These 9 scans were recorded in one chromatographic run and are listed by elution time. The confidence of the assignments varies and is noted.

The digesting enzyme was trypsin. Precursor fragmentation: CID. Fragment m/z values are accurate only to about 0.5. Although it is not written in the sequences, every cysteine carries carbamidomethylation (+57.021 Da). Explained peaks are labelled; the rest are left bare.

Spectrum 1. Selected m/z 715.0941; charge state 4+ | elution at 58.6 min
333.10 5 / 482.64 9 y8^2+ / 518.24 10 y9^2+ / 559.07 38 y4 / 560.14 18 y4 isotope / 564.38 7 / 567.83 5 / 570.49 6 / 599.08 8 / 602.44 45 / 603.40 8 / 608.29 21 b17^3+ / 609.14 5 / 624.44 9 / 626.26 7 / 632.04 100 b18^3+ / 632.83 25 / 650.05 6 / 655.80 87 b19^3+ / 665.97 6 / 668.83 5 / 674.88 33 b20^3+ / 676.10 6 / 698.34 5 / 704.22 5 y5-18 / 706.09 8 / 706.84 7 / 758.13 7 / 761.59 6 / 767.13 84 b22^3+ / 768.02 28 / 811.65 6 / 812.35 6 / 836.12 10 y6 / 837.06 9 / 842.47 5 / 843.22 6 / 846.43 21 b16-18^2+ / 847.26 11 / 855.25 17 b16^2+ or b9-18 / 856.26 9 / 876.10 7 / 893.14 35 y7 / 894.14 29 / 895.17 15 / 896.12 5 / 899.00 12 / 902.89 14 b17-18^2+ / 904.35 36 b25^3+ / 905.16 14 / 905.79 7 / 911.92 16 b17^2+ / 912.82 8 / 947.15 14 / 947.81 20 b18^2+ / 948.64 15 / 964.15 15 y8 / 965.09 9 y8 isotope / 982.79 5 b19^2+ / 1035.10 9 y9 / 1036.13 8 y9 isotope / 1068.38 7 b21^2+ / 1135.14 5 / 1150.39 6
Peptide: VGGLNHSHATQDLYESIAAGNYPEWK
Posterior probability: 0.90
Other contenders: nothing close
Chemical formula: C127H185N35O41
Calculated monoisotopic mass: 2856.3467 Da
Neutral mass: 2856.347 Da
Order not shown by the fragments: V1-I17, P23-W25

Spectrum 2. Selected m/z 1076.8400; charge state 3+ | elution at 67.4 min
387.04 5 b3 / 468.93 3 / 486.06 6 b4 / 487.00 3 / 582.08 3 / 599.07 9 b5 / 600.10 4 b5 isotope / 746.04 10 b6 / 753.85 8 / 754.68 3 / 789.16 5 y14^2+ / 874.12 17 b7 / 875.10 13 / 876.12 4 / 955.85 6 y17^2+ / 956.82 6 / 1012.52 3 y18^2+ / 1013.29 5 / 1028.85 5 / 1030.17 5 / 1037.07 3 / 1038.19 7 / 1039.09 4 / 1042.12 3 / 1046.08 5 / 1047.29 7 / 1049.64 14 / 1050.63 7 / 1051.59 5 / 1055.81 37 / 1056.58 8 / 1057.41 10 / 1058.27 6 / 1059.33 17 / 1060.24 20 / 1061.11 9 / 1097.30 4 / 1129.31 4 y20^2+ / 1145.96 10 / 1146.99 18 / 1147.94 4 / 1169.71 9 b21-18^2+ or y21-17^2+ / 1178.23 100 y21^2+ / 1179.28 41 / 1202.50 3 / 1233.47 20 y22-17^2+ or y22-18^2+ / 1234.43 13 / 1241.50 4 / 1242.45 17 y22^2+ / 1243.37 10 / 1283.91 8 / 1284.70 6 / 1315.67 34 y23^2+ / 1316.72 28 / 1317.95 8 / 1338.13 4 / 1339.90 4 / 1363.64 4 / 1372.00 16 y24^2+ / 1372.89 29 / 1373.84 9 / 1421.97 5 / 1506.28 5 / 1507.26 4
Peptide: CPEVLFQPSFIGM[Oxidation]EAPGIHETTYNSIM[Oxidation]K
Posterior probability: 0.90
Other contenders: nothing close
Chemical formula: C143H218N34O45S3
Calculated monoisotopic mass: 3227.4977 Da
Neutral mass: 3227.498 Da
Order not shown by the fragments: C1-E3, S9-F10, G12-E14, A15-K28

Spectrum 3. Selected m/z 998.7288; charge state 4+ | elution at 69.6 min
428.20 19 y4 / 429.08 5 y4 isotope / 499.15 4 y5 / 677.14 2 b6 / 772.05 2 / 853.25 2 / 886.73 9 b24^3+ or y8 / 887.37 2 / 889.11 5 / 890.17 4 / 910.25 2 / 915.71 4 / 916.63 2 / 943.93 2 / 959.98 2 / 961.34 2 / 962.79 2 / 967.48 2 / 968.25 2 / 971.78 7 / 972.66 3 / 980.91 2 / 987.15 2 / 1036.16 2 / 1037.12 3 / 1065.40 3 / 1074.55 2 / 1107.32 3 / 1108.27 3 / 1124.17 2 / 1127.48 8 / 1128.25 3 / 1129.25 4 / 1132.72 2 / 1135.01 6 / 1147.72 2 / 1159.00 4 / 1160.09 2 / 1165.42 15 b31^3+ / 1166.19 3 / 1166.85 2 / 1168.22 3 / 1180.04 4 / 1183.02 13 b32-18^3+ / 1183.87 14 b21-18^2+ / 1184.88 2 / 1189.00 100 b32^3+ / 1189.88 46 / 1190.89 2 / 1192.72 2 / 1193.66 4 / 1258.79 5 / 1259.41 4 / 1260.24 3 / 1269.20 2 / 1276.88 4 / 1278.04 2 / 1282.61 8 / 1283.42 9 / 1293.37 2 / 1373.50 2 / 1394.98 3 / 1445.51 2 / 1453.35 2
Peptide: DAPM[Oxidation]FVVGVNEHEYKPDLDIVSNASCTTNCLAPLAK
Posterior probability: 0.90
Other contenders: nothing close
Chemical formula: C172H271N45O58S3
Calculated monoisotopic mass: 3990.8802 Da
Neutral mass: 3990.886 Da
Order not shown by the fragments: D1-V6, V7-L31, P33-K36

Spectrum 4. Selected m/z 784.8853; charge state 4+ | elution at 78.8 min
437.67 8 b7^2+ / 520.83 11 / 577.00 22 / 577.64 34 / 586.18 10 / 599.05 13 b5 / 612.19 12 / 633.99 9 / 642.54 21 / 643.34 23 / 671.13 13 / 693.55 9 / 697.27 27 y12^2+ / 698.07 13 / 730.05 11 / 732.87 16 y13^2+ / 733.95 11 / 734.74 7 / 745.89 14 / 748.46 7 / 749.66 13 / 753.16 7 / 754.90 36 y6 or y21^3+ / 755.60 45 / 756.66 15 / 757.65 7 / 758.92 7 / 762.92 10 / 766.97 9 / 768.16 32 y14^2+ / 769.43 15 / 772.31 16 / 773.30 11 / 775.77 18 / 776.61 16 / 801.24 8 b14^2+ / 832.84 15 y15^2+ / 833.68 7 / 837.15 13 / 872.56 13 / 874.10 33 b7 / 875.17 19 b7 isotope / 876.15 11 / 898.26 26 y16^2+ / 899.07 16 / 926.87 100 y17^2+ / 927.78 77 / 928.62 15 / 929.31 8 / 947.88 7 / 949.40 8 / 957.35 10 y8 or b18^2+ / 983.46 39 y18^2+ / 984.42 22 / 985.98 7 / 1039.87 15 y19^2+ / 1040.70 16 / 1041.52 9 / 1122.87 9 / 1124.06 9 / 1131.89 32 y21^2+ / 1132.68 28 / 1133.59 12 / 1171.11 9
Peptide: CPEVLFQPSLIGMEAAGIHETTYNSIMK
Posterior probability: 0.70
Other contenders: CPEVLFQPSIIGMEAAGIHETTYNSIMK (0.30)
Neutral mass: 3135.512 Da

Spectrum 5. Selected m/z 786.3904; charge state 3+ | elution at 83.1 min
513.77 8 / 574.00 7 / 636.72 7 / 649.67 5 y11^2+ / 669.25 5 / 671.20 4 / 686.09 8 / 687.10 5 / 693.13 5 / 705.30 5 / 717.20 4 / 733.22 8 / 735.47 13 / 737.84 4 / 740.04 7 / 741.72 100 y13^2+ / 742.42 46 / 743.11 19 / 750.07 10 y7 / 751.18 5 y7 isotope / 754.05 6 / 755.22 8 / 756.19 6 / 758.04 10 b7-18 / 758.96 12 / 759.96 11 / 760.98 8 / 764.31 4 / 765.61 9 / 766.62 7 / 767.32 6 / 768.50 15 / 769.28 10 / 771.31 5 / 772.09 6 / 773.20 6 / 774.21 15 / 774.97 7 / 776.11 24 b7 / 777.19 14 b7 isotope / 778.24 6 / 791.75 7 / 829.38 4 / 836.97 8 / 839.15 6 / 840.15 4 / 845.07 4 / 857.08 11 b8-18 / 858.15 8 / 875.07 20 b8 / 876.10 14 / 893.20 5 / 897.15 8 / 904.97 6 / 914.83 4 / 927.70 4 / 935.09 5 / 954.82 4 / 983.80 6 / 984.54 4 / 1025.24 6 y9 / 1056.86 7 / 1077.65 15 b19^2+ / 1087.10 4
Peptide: SSTSWNIVPSSWQFGQTFIGK
Posterior probability: 0.90
Other contenders: nothing close
Chemical formula: C109H157N27O32
Calculated monoisotopic mass: 2356.1488 Da
Neutral mass: 2356.149 Da
Order not shown by the fragments: S1-I7, P9-S10, S11-W12, Q13-F14, G15-I19, G20-K21

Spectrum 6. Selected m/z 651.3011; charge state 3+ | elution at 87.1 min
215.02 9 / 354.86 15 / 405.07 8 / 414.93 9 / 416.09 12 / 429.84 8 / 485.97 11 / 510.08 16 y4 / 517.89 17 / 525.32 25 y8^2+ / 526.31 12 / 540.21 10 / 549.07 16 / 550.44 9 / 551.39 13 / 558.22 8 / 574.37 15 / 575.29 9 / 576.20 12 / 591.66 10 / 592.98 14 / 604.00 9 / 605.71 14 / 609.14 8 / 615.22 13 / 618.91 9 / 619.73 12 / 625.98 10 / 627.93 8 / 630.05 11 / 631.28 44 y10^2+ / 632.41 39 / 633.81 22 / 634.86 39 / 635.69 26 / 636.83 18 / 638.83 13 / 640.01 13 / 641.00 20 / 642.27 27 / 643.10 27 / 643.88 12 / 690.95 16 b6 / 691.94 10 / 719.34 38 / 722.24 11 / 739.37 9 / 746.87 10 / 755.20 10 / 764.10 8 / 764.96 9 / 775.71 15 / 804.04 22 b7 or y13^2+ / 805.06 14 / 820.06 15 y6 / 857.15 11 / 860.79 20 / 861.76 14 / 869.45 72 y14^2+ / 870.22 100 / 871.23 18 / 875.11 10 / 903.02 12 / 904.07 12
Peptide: DVMDMVLVTQYFDTM[Oxidation]K
Posterior probability: 0.90
Other contenders: nothing close
Chemical formula: C85H134N18O28S3
Calculated monoisotopic mass: 1950.8777 Da
Neutral mass: 1950.881 Da
Order not shown by the fragments: D1-V2, M3-V6, L7-V8, T9-Q10, Y11-F12, D13-K16

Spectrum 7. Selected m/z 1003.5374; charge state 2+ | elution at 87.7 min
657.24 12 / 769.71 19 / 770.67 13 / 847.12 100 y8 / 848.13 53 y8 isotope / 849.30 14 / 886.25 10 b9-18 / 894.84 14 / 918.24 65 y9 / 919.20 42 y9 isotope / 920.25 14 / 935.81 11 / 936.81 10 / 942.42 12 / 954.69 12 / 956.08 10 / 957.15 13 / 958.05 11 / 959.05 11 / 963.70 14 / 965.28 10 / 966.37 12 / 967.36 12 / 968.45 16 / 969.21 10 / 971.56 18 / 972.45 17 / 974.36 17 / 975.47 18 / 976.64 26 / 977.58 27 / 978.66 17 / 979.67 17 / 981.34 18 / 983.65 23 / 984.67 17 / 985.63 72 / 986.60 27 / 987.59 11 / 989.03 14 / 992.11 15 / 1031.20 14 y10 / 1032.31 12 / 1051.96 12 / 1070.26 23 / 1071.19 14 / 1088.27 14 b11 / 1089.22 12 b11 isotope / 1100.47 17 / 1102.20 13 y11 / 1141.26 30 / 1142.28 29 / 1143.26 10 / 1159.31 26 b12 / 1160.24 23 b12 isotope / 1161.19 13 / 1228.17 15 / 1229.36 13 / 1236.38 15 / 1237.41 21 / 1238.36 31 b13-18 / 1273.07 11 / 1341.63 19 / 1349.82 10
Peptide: TTLTAALTMALAPFGNSTPK
Posterior probability: 0.60
Other contenders: nothing close
Neutral mass: 2005.060 Da

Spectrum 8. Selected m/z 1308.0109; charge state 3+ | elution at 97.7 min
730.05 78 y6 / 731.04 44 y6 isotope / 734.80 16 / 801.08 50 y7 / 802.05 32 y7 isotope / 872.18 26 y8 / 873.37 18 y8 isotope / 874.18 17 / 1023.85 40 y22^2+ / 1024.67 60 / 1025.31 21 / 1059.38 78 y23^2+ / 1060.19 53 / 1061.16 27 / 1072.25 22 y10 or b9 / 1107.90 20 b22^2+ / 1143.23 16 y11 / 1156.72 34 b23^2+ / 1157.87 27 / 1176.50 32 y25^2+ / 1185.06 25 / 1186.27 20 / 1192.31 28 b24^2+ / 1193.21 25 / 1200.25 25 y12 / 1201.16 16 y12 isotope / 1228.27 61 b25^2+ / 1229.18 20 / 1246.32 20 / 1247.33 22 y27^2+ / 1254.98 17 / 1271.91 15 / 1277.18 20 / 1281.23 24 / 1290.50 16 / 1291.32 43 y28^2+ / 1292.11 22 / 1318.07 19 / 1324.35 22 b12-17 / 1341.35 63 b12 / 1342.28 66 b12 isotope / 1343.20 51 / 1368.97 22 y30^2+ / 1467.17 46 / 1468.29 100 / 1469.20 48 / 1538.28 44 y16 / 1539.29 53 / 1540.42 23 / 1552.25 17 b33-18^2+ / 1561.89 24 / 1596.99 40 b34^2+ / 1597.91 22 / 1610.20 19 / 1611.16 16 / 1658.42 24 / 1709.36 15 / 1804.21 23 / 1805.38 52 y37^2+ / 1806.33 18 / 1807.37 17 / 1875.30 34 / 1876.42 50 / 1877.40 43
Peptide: ILSDWLQDTLGVSAASFAPAAVVAAPVAGAAEAAPEVEEK
Posterior probability: 0.90
Other contenders: nothing close
Chemical formula: C176H277N43O58
Calculated monoisotopic mass: 3921.0048 Da
Neutral mass: 3921.011 Da
Order not shown by the fragments: I1-S3, D4-L10, G11-V12, S16-F17, P19-V22, P26-A28, A30-E32, P35-K40

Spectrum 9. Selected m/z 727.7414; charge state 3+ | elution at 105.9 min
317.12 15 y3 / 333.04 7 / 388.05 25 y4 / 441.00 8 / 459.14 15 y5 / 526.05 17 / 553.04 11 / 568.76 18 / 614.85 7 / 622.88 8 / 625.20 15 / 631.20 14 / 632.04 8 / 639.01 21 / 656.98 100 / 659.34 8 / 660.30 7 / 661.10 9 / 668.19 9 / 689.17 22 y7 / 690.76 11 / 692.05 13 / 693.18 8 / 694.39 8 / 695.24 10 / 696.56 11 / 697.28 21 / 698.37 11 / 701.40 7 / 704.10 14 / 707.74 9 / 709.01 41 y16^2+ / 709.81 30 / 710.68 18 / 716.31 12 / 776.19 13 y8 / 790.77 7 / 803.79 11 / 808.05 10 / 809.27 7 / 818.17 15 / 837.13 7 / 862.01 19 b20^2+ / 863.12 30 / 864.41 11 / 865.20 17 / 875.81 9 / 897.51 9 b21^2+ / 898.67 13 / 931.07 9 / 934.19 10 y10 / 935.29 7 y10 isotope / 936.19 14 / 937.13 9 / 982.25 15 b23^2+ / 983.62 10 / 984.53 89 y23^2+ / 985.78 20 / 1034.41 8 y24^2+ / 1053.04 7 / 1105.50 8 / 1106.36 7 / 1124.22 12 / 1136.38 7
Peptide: NVPVAAAAAAAAAVVASSMVAAVAK
Posterior probability: 0.99
Other contenders: nothing close
Chemical formula: C95H165N27O29S
Calculated monoisotopic mass: 2180.1987 Da
Neutral mass: 2180.202 Da
Order not shown by the fragments: P3-A9, A10-V15, A16-S17, M19-V20, A24-K25